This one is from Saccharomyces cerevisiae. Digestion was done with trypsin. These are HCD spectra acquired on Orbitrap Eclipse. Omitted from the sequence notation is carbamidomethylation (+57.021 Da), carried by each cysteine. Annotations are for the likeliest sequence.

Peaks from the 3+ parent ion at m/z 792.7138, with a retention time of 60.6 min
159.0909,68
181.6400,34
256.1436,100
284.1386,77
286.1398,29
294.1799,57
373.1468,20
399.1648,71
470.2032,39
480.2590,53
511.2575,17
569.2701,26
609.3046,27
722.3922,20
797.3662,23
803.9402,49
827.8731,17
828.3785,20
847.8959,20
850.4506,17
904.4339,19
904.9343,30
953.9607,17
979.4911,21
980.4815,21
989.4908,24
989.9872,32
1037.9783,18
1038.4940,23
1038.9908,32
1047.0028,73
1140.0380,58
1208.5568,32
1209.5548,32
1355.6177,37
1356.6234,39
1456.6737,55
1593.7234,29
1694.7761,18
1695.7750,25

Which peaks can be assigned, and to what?
| m/z | ion |
|---|---|
| 159.0909 | W immonium |
| 256.1436 | a2 |
| 284.1386 | b2 |
| 286.1398 | internal DAV |
| 294.1799 | y2 |
| 373.1468 | internal WDA |
| 399.1648 | b3 |
| 470.2032 | b4 |
| 480.2590 | y3 |
| 511.2575 | b9²⁺ |
| 569.2701 | b5 |
| 609.3046 | y4 |
| 722.3922 | y5 |
| 797.3662 | y12²⁺ |
| 827.8731 | b14²⁺ |
| 828.3785 | b14²⁺+i |
| 847.8959 | y13²⁺ |
| 850.4506 | y6 |
| 904.4339 | y14²⁺ |
| 904.9343 | y14²⁺+i |
| 953.9607 | y15²⁺ |
| 979.4911 | y7 |
| 980.4815 | y16-H2O²⁺ |
| 989.4908 | y16²⁺ |
| 989.9872 | y16²⁺+i |
| 1038.4940 | y17-NH3²⁺ |
| 1038.9908 | y17-NH3²⁺+i |
| 1047.0028 | y17²⁺ |
| 1140.0380 | y18²⁺ |
| 1208.5568 | y9 |
| 1209.5548 | y9+i |
| 1355.6177 | y10 |
| 1356.6234 | y10+i |
| 1456.6737 | y11 |
| 1593.7234 | y12 |
| 1694.7761 | y13 |
| 1695.7750 | y13+i |

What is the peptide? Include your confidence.
PWDAVLTHTFNDEQIEWFK, probability 99%

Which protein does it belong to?
Aconitate hydratase, mitochondrial (ACO1, P19414), residues 746 to 764.

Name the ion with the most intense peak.
Ion: a2. m/z: 256.1436. Corresponds to the first 2 residues (PW), charge 1+, minus CO.

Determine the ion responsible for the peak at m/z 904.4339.
The m/z 904.4339 peak is y14²⁺, meaning the last 14 residues (LTHTFNDEQIEWFK), charge 2+.

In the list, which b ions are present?
b2, b3, b4, b5, b9 and b14.